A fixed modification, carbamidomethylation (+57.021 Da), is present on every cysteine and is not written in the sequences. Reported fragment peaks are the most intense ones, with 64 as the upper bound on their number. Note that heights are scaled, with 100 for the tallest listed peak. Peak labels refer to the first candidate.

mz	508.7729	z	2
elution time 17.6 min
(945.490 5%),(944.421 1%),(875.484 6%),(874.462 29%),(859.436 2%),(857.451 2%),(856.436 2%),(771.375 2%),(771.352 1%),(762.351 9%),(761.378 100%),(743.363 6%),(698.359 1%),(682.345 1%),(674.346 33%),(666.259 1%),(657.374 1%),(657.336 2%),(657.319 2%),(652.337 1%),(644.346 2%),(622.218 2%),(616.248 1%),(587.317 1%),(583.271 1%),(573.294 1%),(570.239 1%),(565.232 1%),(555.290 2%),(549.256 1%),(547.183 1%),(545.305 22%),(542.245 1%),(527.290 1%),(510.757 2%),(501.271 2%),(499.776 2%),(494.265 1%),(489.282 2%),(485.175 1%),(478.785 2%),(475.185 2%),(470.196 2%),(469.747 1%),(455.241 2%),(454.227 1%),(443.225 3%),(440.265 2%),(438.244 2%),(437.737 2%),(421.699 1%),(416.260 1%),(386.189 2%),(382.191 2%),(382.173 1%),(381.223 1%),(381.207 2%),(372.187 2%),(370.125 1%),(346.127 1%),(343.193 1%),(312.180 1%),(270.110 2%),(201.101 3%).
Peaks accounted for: 416.26 [y(3)] | 545.31 [y(4)] | 674.35 [y(5)] | 761.38 [y(6)] | 874.46 [y(7)] | 437.74 [y(7)++] | 945.49 [y(8)] | 343.19 [b(4)] | 527.29 [y(4)-H2O] | 657.32 [y(5)-NH3] | 743.36 [y(6)-H2O] | 372.19 [y(6)-H2O++] | 454.23 [b(5)-H2O] | 583.27 [b(6)-H2O] | 346.13 [internal SEE]
Likeliest peptide: AALSEEQIR
Certainty: very strong, 99%
Mods: none; Molecular formula: C42H73N13O16; Calculated monoisotopic mass: 1015.5298 Da; Mass error: +1.4 ppm; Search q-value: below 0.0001; Taxon: Brucella abortus; Measured neutral mass: 1015.531 Da

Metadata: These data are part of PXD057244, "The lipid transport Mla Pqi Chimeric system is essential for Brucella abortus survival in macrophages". The origin of the sample is Brucella abortus. Digestion protease: trypsin. Measured on timsTOF Pro.